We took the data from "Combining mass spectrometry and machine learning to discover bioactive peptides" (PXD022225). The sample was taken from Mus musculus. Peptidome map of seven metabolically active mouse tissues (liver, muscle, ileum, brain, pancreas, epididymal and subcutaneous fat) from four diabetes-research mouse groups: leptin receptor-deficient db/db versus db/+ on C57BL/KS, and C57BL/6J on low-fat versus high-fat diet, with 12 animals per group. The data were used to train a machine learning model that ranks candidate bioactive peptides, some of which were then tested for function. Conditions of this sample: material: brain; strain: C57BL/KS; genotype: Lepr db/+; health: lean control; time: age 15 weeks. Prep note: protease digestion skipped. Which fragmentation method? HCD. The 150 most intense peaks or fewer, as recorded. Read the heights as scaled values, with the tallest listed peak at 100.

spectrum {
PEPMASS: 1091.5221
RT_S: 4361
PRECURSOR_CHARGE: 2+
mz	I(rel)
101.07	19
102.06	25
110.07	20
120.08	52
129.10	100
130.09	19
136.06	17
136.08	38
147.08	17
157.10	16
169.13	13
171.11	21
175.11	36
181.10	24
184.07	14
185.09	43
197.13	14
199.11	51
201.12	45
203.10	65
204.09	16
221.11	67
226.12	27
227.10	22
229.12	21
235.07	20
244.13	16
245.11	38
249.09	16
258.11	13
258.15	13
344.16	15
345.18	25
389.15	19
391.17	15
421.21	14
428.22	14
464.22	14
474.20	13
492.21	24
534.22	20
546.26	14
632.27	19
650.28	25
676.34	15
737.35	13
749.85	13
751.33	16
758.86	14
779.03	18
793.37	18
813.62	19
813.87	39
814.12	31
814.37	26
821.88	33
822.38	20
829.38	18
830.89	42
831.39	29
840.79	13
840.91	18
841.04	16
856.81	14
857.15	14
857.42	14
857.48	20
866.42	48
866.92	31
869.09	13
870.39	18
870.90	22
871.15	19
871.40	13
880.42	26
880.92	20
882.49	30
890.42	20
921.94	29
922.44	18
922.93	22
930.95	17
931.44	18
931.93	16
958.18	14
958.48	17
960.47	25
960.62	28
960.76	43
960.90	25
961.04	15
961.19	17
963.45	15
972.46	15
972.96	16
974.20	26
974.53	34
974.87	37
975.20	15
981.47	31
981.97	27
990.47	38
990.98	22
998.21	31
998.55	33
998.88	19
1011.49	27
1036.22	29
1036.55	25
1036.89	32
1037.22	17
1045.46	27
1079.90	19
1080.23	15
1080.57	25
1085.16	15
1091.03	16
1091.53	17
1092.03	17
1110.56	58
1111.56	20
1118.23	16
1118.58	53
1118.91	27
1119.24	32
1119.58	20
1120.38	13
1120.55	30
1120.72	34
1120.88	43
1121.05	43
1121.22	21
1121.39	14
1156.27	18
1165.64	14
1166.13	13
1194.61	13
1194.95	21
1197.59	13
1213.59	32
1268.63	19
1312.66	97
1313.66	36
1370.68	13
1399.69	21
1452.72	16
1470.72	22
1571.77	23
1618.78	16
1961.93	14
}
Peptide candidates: {"TTPTYGDLNHLVSATM(ox)SGVTT": 0.99}
PTMs: oxidation on M16
Formula: C92H148N24O35S
Precursor error: +1.7 ppm
Bonds covered: 9 of 20
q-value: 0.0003
Annotation:
221.11 y(2) +TT
870.39 y(9)
1618.78 y(16)
990.47 y(19)^2 +PTY
203.10 b(2) +TT
1213.59 b(11)
1312.66 b(12) +V
1399.69 b(13) +S
1470.72 b(14) +A
1571.77 b(15) +T
931.93 b(18)^2 +M(ox)SG
1961.93 b(19) +V
981.47 b(19)^2
102.06 y(1)-18
958.48 y(19)-64^2
185.09 b(2)-18
546.26 b(5)-18
1452.72 b(14)-18
922.93 b(18)-18^2
972.46 b(19)-18^2
175.11 a(2)
1091.53 precursor^2
226.12 SGV-18 internal
244.13 SGV internal
258.15 VSA internal
345.18 SGVT internal
391.17 M(ox)SGV internal
534.22 PTYGD internal
110.07 imm. H
136.08 imm. Y
972.96 b(19)-18^2 iso1
981.97 b(19)^2 iso1
990.98 y(19)^2 iso1
1092.03 precursor^2 iso1
1313.66 b(12) iso1